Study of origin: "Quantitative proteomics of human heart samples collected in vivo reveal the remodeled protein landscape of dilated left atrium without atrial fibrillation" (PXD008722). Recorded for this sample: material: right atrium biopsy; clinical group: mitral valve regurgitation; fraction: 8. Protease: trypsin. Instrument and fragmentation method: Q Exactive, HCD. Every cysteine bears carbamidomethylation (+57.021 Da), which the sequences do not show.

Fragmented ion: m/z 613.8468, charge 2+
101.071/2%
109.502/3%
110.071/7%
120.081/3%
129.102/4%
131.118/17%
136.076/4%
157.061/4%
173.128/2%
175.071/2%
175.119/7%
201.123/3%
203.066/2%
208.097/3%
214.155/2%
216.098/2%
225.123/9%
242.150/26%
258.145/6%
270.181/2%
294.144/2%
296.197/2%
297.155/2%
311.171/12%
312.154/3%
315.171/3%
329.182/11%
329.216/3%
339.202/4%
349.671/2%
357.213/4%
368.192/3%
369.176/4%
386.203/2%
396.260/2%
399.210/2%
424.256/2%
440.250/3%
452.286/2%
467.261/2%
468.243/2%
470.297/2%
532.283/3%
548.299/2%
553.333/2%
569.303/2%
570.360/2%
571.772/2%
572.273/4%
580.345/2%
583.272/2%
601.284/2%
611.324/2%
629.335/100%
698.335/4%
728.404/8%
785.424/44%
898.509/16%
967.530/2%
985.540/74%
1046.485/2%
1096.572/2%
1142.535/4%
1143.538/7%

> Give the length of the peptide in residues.
Residue count: 13.

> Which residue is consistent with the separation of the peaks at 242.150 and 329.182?
The gap amounts to 87.032; the matching residue is serine (S) at residue mass 87.032.

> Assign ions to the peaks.
- y1, 175.119
- y6, 532.283
- y7, 629.335
- y7++, 315.171
- y8, 728.404
- y9, 785.424
- y10, 898.509
- y11, 985.540
- b2, 242.150
- b3, 329.182
- y7-H2O, 611.324
- y11-H2O, 967.530
- y12-NH3, 1096.572
- y12-H2O++, 548.299
- b2-NH3, 225.123
- b3-H2O, 311.171
- b3-NH3, 312.154
- b4-H2O, 424.256
- b6-H2O, 580.345
- a2, 214.155
- int SL-CO, 173.128
- int SL, 201.123
- int QS, 216.098
- int SLG, 258.145
- int LGV, 270.181
- int PGAA, 297.155
- int SLGV, 357.213
- int PGAAA, 368.192
- int QSLG, 386.203
- imm Q, 101.071

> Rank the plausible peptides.
LQSLGVPGAAASR
Confidence: 0.99
Next best: -

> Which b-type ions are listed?
b2 and b3.

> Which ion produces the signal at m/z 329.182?
m/z 329.182 is labelled b3, which refers to the first 3 residues (LQS), charge 1+.

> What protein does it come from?
Magnesium-dependent phosphatase 1 (MDP1, Q86V88), residues 58 to 70.

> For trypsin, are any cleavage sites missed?
Count: 0.